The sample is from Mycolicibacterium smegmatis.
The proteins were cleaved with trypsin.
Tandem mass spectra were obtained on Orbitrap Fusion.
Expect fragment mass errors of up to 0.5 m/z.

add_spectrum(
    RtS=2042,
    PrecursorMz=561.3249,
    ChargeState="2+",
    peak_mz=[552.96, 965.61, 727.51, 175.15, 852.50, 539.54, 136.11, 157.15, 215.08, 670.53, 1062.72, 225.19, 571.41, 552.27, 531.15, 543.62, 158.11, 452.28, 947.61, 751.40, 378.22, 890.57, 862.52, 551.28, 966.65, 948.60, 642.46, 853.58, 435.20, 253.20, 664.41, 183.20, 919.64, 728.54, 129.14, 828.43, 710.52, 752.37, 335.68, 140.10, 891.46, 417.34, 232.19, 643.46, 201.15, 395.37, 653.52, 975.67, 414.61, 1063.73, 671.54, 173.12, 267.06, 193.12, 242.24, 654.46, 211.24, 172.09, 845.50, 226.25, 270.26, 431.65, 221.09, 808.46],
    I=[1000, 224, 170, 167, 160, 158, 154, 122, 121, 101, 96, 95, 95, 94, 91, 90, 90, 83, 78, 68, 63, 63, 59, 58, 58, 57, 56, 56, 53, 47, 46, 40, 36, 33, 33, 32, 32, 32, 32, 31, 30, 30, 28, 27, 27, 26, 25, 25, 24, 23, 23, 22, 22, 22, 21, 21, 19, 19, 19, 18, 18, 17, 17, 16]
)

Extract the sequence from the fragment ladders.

Neutral mass 1120.635 Da (precursor m/z 561.3249, 2+).

y ions read from the C-terminal end; the starting point is water plus a proton (19.018):
y1 175.15: +156.13 = R
y2 232.19: +57.04 = G
y3 395.37: +163.18 = Y
y4 452.28: +56.91 = G
y5 551.28: +99.00 = V
y6 664.41: +113.13 = L/I
y7 751.40: +86.99 = S
y8 852.50: +101.10 = T
y9 965.61: +113.11 = L/I
MH+ exceeds the last y ion by 156.03, corresponding to R

Stepping through the b ions from the N-terminus, beginning from a proton (1.007):
b2 270.26: +269.25 = a gap (could be L/I + R, in either order)
b(n) 571.41: +301.15 = a gap (could be D + W, in either order)
b(n) 670.53: +99.12 = V
b(n) 727.51: +56.98 = G
b(n) 890.57: +163.06 = Y
Subtracting water and the last b ion from MH+: 213.06 = a gap (could be G + R, or N + V, in either order)

The match is the peptide RLTSLVGYGR. Its calculated mass is 1120.635 Da. The ladders do not distinguish L from I.

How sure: 99%
Peak assignments:
* 129.14 = a1
* 136.11 = imm(Y)
* 157.15 = y1-H2O
* 175.15 = y1
* 215.08 = y2-NH3
* 232.19 = y2
* 242.24 = a2
* 253.20 = b2-NH3
* 270.26 = b2
* 378.22 = y3-NH3
* 395.37 = y3
* 435.20 = y4-NH3
* 452.28 = y4
* 551.28 = y5
* 552.27 = precursor-H2O²⁺
* 571.41 = b5
* 642.46 = a6
* 653.52 = b6-NH3
* 664.41 = y6
* 670.53 = b6
* 671.54 = b6 iso1
* 710.52 = b7-NH3
* 727.51 = b7
* 728.54 = b7 iso1
* 751.40 = y7
* 752.37 = y7 iso1
* 852.50 = y8
* 853.58 = y8 iso1
* 862.52 = a8
* 890.57 = b8
* 891.46 = b8 iso1
* 919.64 = a9
* 965.61 = y9
* 966.65 = y9 iso1